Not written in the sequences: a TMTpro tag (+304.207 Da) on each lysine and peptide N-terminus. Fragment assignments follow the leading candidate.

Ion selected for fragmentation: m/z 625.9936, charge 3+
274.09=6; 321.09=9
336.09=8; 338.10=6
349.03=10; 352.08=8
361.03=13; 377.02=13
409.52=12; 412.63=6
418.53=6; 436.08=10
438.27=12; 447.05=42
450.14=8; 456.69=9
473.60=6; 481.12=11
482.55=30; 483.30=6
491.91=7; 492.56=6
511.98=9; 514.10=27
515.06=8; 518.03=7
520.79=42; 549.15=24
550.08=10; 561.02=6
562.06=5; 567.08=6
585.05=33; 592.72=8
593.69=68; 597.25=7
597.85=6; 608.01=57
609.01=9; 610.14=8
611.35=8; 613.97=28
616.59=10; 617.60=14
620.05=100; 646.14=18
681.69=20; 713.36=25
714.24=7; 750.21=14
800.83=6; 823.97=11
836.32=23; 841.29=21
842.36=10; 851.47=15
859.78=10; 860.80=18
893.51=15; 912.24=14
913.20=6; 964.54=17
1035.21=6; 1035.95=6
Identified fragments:
y(3) 377.02
y(4) 514.10
y(5) 585.05
y(6) 713.36
y(7) 841.29
y(8) 912.24
y(8)++ 456.69
y(10)++ 520.79
b(1) 436.08
b(2) 549.15
b(5) 836.32
b(6) 893.51
b(6)++ 447.05
b(7) 964.54
b(7)++ 482.55
b(8) 1035.21
b(8)++ 518.03
b(10)++ 646.14
b(11)++ 681.69
b(12)++ 750.21
b(13)++ 800.83
b(14)++ 851.47
y(5)-H2O 567.08
b(7)-H2O++ 473.60
y(4) M+1 515.06
b(2) M+1 550.08
y(6) M+1 714.24
y(7) M+1 842.36
y(8) M+1 913.20
Suggested sequence: MLATDGAAQQAHTTR - 99%
Modified residues: only the fixed ones
Formula: C71[13C]7H131N23[15N]2O26S
Calculated monoisotopic mass: 1874.9593 Da
Error: -0.2 ppm
Matched intensity: 48%
Bonds covered: 12 of 14
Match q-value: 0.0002
Organism: Homo sapiens
Observed mass: 1874.959 Da
Residues the ladder does not order: A3-D5

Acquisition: The sample was sourced from Homo sapiens. Experimental condition: strain: THP-1; material: cells, anti-FLAG immunoprecipitate; treatment: anti-FLAG pull-down; mixed bait: parental, FLAG-KANSL2, FLAG-KANSL3, FLAG-KAT8. Digestion: trypsin. Acquisition: CID on Orbitrap Fusion Lumos. Low-resolution MS/MS; allow 0.5 m/z on fragment masses.